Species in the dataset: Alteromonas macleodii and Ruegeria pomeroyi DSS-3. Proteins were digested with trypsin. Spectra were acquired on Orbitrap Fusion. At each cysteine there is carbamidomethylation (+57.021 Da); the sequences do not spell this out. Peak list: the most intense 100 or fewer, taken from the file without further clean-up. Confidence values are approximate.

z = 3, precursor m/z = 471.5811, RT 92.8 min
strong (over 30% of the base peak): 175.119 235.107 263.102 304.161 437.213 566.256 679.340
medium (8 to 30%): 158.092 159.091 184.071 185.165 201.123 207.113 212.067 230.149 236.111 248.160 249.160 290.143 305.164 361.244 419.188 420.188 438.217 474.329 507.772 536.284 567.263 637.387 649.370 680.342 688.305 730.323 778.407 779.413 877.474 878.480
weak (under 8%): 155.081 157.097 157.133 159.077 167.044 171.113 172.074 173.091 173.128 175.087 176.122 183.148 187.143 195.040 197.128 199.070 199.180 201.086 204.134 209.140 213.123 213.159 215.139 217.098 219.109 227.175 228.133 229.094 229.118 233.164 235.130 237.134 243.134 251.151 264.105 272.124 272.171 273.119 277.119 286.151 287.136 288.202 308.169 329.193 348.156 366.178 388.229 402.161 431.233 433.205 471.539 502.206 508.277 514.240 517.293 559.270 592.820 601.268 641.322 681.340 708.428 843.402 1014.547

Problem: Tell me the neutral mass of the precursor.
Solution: The m/z less the proton mass (1.00728), all multiplied by 3, is 1411.721 Da.

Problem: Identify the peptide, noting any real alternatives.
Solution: NNGLHVELVFDR
Match confidence: 99%

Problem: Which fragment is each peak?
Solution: 158.092 y1-NH3; 175.119 y1; 176.122 y1 M+1; 212.067 b2-NH3; 219.109 y3++; 229.094 b2; 273.119 y2-NH3; 290.143 y2; 308.169 int GLH; 366.178 int HVE; 420.188 y3-NH3; 437.213 y3; 438.217 y3 M+1; 507.772 y8++; 508.277 y8++ M+1; 536.284 y4; 592.820 y10++; 641.322 y11-NH3++; 649.370 y5; 778.407 y6; 779.413 y6 M+1; 877.474 y7; 878.480 y7 M+1; 1014.547 y8

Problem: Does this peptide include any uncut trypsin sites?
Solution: No, none.

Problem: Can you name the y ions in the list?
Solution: y1, y2, y3, y4, y5, y6, y7, y8 and y10.

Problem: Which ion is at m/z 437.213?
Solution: At m/z 437.213: y3, corresponding to the last 3 residues (FDR), charge 1+.